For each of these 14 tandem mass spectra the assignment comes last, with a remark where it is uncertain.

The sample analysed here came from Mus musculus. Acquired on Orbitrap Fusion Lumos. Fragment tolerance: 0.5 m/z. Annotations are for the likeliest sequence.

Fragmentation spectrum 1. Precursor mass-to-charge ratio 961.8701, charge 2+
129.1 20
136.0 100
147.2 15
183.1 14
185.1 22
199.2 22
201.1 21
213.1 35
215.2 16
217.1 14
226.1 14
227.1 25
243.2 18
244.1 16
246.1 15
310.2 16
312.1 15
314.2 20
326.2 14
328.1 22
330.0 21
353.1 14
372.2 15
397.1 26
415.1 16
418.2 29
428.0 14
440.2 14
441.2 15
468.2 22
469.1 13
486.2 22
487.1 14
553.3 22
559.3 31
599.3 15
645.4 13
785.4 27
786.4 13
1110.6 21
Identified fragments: no assignments
Assignment: none found

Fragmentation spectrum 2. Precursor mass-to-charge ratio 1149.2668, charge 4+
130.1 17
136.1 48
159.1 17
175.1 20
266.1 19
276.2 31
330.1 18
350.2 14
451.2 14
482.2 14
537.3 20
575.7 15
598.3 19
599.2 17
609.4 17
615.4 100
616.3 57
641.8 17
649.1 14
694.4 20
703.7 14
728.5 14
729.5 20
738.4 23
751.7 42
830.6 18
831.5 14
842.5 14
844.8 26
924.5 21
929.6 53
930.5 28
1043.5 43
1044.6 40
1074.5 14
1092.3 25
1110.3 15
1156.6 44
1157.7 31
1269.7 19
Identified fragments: no assignments
Assignment: no confident match

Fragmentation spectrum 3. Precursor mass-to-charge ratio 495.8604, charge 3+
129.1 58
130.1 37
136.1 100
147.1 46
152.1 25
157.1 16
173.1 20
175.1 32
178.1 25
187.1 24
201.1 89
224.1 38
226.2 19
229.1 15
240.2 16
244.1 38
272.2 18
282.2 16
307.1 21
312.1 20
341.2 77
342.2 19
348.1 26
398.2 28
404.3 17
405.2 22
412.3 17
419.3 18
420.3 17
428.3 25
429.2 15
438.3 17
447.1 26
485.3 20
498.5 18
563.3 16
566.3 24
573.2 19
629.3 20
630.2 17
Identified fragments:
- 147.1: y1
- 244.1: y2
- 341.2: y3
- 428.3: y4
- 485.3: y5
- 629.3: y7
- 129.1: y1-H2O
- 226.2: y2-H2O
- 224.1: b3-H3PO4
- 405.2: b4-H3PO4
- 573.2: b6-H3PO4 or b12++
Assignment: S[Phospho]PGT[Phospho]PAGEGSGSPPK
Estimated confidence: high, 95%
Not ruled out: n/a
Error: +0.5 ppm | Share of listed intensity explained: 34%

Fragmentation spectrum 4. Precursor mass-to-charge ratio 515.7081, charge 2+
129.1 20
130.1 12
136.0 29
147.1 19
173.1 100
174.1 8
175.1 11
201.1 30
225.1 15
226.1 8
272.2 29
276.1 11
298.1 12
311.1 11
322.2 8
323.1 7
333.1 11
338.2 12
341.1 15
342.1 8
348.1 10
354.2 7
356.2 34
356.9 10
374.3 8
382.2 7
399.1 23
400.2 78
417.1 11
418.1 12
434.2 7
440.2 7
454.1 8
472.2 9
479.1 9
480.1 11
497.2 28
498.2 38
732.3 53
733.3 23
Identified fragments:
- 147.1: y1
- 276.1: y2
- 333.1: y3
- 201.1: b2
- 129.1: y1-H2O
- 732.3: y8-H3PO4
- 298.1: b3-H2O
- 173.1: a2
- 472.2: b5-H3PO4 or y9++
- 733.3: y8-H3PO4 isotope
Assignment: SLDS[Phospho]SGAGEK
Estimated confidence: moderate, 65%
Not ruled out: SLDSS[Phospho]GAGEK [very low, 25%]
The peaks do not settle the modification site.

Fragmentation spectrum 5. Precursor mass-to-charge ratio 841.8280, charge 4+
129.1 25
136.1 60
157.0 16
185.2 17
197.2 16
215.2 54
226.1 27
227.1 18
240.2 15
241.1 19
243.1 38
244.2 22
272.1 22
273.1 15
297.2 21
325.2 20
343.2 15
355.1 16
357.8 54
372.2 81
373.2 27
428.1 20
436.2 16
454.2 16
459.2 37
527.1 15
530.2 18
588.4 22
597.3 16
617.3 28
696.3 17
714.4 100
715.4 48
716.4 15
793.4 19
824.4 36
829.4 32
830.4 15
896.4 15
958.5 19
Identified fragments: no assignments
Assignment: no confident match

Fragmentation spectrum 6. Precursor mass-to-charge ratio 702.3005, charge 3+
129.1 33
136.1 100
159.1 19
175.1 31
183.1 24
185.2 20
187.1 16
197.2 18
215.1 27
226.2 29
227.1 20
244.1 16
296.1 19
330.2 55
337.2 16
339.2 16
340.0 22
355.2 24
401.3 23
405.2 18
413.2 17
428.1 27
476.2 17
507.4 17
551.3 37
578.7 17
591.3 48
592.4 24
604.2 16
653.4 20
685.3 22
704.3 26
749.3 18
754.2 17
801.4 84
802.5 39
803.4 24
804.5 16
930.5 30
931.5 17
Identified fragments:
- 175.1: y1
- 405.2: y3
- 591.3: y4
- 296.1: y4++
- 704.3: y5
- 801.4: y6
- 401.3: y6++
- 930.5: y7
- 428.1: b3
- 330.2: b3-H3PO4
- 136.1: imm(Y)
- 159.1: imm(W)
- 592.4: y4 isotope
- 802.5: y6 isotope
- 931.5: y7 isotope
Assignment: S[Phospho]PYT[Phospho]PDEPKEPIWVMR
Estimated confidence: moderate, 80%
Not ruled out: SPY[Phospho]T[Phospho]PDEPKEPIWVMR [very low, 15%]
The peaks do not settle the modification site.

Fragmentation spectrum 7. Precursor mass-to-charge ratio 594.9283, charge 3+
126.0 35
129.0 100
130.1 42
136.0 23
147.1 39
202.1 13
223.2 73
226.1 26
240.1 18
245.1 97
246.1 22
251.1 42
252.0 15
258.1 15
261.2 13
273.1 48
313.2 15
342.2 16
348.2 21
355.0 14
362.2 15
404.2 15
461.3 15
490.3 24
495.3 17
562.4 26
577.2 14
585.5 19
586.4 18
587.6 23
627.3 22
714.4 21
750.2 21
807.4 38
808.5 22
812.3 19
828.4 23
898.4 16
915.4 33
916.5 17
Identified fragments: no assignments
Assignment: unassigned

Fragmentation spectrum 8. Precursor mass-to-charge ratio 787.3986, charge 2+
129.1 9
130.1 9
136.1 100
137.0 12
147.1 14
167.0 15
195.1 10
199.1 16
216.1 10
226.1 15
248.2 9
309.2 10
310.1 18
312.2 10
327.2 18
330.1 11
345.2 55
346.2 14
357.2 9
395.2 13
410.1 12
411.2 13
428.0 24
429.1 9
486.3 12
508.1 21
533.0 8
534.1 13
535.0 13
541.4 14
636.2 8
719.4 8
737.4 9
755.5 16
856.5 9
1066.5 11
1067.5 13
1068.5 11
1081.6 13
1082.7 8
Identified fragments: no assignments
Assignment: unidentified

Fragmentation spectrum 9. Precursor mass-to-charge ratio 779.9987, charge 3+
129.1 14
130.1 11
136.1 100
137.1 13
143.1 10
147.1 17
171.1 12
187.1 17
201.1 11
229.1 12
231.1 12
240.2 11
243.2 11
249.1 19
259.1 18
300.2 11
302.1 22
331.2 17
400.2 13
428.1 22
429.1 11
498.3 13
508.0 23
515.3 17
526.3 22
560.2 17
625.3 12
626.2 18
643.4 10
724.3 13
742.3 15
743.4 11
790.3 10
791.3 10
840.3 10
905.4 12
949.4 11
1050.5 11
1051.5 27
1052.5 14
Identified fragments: no assignments
Assignment: no reliable match

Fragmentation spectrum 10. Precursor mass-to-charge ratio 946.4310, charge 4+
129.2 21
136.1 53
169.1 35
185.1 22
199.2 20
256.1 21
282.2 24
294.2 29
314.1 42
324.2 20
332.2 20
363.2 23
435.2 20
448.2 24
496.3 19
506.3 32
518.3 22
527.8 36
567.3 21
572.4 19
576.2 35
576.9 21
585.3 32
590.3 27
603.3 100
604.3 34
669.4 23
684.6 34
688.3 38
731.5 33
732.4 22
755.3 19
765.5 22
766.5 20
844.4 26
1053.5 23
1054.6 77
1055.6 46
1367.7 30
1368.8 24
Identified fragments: no assignments
Assignment: not identified

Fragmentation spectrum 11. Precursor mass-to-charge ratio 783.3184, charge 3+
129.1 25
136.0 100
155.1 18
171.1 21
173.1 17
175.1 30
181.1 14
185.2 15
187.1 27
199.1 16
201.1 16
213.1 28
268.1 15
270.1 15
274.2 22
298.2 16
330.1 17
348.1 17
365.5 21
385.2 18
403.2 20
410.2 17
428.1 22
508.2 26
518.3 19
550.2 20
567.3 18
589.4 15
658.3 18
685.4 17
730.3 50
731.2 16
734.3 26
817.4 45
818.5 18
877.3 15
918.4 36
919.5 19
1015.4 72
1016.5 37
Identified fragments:
- 175.1: y1
- 274.2: y2
- 403.2: y3
- 518.3: y4
- 730.3: y6
- 817.4: y7
- 918.4: y8
- 1015.4: y9
- 508.2: y9++
- 201.1: b2
- 385.2: y3-H2O
- 270.1: b3-H3PO4
- 877.3: b8-H3PO4
- 658.3: b12-H2O++
- 173.1: a2
- 731.2: y6 isotope
- 818.5: y7 isotope
- 919.5: y8 isotope
- 1016.5: y9 isotope
Assignment: SLS[Phospho]NS[Phospho]NPDISGTPTSPDDEVR
Estimated confidence: very low, 25%
Not ruled out: SLS[Phospho]NSNPDISGT[Phospho]PTSPDDEVR [very low, 15%]; SLSNS[Phospho]NPDISGT[Phospho]PTSPDDEVR [very low, 10%]; SLS[Phospho]NSNPDIS[Phospho]GTPTSPDDEVR [very low, 10%]
The peaks do not settle the modification site.

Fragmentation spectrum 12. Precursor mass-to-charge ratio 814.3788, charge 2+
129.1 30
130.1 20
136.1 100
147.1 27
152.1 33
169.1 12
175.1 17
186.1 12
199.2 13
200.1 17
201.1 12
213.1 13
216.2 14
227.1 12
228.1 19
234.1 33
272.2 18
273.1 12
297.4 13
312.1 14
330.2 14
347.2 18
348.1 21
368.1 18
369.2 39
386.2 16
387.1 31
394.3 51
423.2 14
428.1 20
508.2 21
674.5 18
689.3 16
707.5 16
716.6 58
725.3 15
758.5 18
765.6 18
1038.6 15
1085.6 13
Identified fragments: no assignments
Assignment: no reliable match

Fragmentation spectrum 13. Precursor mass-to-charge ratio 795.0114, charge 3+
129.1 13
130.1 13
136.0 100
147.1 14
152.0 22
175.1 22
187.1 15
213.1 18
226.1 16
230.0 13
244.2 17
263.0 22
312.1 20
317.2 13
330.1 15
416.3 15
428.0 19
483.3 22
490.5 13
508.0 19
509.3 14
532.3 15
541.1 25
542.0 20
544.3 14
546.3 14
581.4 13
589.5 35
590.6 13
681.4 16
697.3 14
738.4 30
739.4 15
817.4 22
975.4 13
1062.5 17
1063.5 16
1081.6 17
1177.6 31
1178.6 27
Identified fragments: no assignments
Assignment: not identified

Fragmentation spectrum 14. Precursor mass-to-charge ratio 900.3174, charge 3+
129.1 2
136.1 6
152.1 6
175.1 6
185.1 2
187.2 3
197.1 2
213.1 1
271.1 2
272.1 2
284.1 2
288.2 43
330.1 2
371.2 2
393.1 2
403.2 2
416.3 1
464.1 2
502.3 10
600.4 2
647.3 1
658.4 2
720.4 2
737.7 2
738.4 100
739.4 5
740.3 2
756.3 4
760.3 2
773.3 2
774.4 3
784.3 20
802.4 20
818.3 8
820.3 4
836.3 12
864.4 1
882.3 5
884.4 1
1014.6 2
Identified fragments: no assignments
Assignment: no reliable match